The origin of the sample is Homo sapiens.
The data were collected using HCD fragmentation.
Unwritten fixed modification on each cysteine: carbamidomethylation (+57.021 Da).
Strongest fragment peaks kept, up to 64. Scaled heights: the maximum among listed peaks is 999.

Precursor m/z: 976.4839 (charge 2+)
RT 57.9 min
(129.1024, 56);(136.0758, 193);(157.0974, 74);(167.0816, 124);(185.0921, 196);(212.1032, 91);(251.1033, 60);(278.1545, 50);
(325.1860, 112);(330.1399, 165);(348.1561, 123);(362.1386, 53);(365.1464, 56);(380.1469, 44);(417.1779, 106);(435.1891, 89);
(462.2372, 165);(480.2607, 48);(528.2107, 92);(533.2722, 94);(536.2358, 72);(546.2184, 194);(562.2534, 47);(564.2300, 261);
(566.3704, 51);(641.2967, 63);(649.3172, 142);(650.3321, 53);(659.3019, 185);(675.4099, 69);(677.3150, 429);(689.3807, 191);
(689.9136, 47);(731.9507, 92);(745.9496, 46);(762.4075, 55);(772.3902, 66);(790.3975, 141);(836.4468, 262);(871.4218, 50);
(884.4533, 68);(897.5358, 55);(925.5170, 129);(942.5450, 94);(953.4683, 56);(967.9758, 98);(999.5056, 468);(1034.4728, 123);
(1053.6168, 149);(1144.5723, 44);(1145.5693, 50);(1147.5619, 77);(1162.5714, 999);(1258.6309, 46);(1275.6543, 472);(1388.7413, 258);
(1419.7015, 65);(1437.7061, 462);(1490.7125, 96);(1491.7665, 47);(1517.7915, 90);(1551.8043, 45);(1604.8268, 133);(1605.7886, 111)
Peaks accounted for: 129.1024 [y1-H2O], 136.0758 [imm(Y)], 157.0974 [a2], 167.0816 [b2-H2O], 185.0921 [b2], 251.1033 [internal-SY], 278.1545 [y2], 330.1399 [b3-H2O], 348.1561 [b3], 380.1469 [internal-YSE], 417.1779 [b4-H2O], 435.1891 [b4], 462.2372 [y4], 533.2722 [y5], 536.2358 [a5], 546.2184 [b5-H2O], 564.2300 [b5], 649.3172 [a6], 659.3019 [b6-H2O], 677.3150 [b6], 689.3807 [y6], 762.4075 [a7], 772.3902 [b7-H2O], 790.3975 [b7], 836.4468 [y7], 884.4533 [y14++], 953.4683 [b8], 967.9758 [precursor-NH3++], 999.5056 [y8], 1144.5723 [y9-H2O], 1145.5693 [y9-H2O isotope], 1162.5714 [y9], 1258.6309 [y10-NH3], 1275.6543 [y10], 1388.7413 [y11], 1419.7015 [b11], 1490.7125 [b12], 1517.7915 [y12], 1604.8268 [y13]
Candidates:
#1 PSYSELIYYFRAPSMK 99%
Modified residues: none | Molecular formula: C92H134N20O25S | Matched intensity: 74% | Bonds covered: 12 of 15 | Protein: Xaa-Arg dipeptidase (PM20D2, Q8IYS1) | Residues: 266-281 | Organism: Homo sapiens | Precursor neutral mass: 1950.953 Da